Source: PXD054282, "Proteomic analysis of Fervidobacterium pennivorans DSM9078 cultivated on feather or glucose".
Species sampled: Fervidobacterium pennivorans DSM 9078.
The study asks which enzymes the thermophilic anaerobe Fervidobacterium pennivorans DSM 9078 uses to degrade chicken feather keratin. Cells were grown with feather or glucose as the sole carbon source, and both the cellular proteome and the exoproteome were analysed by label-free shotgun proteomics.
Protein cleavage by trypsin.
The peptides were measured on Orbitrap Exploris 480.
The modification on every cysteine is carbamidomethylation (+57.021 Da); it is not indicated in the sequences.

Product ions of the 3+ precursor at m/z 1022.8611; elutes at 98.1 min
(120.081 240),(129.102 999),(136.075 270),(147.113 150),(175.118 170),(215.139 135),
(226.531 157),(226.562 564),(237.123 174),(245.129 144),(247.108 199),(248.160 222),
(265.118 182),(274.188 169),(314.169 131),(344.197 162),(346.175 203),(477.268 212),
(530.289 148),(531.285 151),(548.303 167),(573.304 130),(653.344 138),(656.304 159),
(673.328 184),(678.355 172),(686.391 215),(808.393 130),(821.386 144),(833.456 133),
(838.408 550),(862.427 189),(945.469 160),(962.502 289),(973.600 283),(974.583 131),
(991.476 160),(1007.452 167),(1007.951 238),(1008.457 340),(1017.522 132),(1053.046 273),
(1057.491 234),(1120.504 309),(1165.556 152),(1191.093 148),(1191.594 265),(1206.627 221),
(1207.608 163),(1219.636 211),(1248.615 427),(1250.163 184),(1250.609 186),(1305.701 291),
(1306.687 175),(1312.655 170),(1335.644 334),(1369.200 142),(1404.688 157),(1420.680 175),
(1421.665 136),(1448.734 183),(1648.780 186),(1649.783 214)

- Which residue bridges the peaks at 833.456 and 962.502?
  Gap of 129.046 observed, consistent with residue mass 129.043 for glutamate (E).

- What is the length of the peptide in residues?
  Number of residues: 27.

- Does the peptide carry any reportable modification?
  Modifications to report: none.

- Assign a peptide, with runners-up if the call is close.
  {"KMALELFEPFVIAELSKEENAEATQTK": "very strong, 99%"}

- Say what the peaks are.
  129.102 y1-H2O; 1248.615 y11; 1335.644 y12; 1120.504 y10; 1305.701 b11; 962.502 b8; 1053.046 y19^2; 1191.594 y21^2 isotope; 120.081 immonium F; 248.160 y2; 1206.627 b10; 686.391 b6; 1649.783 y15 isotope; 477.268 y4; 862.427 y8; 1648.780 y15; 1448.734 y13; 548.303 y5; 344.197 internal PFV; 991.476 y9; 945.469 b8-NH3; 531.285 y5-NH3; 147.113 y1; 530.289 b9^2; 1191.093 y21^2; 653.344 b11^2; 833.456 b7; 314.169 internal ALE; 573.304 b5

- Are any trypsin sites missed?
  Uncut after K1 and K17; total 2.